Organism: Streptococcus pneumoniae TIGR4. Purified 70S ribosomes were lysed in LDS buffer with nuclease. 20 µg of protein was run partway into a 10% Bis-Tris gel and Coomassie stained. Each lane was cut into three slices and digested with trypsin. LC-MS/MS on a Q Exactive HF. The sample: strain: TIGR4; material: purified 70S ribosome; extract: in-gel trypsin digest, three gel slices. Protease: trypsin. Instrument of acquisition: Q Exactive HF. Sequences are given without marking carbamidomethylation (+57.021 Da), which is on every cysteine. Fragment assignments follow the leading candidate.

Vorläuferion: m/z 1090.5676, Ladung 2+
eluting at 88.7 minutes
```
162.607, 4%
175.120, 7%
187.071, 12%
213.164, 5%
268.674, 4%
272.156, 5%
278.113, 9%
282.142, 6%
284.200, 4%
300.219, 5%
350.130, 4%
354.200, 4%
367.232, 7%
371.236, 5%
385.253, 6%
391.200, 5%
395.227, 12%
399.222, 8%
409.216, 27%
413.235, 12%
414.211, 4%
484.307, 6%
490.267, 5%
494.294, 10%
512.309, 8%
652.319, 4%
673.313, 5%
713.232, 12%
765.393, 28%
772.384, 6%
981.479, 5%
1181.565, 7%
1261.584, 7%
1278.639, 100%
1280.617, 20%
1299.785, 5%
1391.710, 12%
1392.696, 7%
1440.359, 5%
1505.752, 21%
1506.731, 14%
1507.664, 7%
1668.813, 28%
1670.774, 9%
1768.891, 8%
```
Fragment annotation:
y1 175.120
y3 409.216
y6 765.393
y8 981.479
y10 1181.565
y11 1278.639
y12 1391.710
y13 1505.752
y14 1668.813
b2 187.071
b4 413.235
b5 512.309
y11-NH3 1261.584
b3-H2O 282.142
b4-H2O 395.227
b5-H2O 494.294
b7-NH3 772.384
a3 272.156
internal-YN 278.113
internal-YNL 391.200
internal-PSLT 399.222
internal-LVYN 490.267
What it could be:
  EGILVYNLPSLTDIQDYAR (prob. 0.99)
Formula: C98H154N24O32
Calculated monoisotopic mass: 2179.1161 Da
Share of listed intensity explained: 69%
Cleavages seen: 11 of 18
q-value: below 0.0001
Protein's organism: Streptococcus pneumoniae
Order not fixed by the main ion series: E1-G2, S10-L11, T12-D13, I14-D16, Y17-A18